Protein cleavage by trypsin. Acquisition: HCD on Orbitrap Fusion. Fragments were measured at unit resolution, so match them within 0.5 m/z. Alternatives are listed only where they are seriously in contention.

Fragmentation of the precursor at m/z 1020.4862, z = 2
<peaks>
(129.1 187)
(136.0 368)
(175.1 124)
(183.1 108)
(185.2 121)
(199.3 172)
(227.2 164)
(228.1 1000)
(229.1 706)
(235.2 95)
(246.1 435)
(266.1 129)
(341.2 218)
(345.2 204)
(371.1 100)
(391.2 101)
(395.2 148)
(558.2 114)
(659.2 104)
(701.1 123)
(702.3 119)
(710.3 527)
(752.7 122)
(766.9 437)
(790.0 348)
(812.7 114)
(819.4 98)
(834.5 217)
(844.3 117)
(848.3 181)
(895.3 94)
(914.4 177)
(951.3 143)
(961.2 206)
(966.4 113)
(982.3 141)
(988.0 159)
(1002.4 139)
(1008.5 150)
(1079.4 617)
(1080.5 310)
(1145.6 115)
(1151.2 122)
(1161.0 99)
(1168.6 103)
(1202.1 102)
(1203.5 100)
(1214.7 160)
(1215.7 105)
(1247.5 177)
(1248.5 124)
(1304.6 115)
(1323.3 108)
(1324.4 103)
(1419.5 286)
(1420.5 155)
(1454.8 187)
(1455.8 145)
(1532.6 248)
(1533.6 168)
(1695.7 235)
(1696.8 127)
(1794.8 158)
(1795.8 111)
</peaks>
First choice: LAGEGEAGEHGAPAGDLYVQV (0.99)
Mods: none
Calculated monoisotopic mass: 2038.9596 Da
Precursor mass error: -0.9 ppm
Share of listed intensity explained: 52%
Specificity: one end was not made by the enzyme
Order not fixed by the main ion series: L1-A2, G3-E4, G5-H10, P13-A14, Q20-V21
Peak annotations: 228.1 y2-H2O | 1079.4 b12 | 710.3 b16^2 | 766.9 b17^2 | 246.1 y2 | 136.0 imm(Y) | 1080.5 b12 M+1 | 1419.5 b16 | 1532.6 b17 | 1695.7 b18 | 345.2 y3 | 848.3 b18^2 | 1247.5 b14 | 1533.6 b17 M+1 | 1794.8 b19 | 1420.5 b16 M+1 | 1008.5 b11 | 951.3 b10 | 1696.8 b18 M+1 | 1248.5 b14 M+1 | 185.2 b2 | 1304.6 b15 | 1795.8 b19 M+1 | 371.1 b4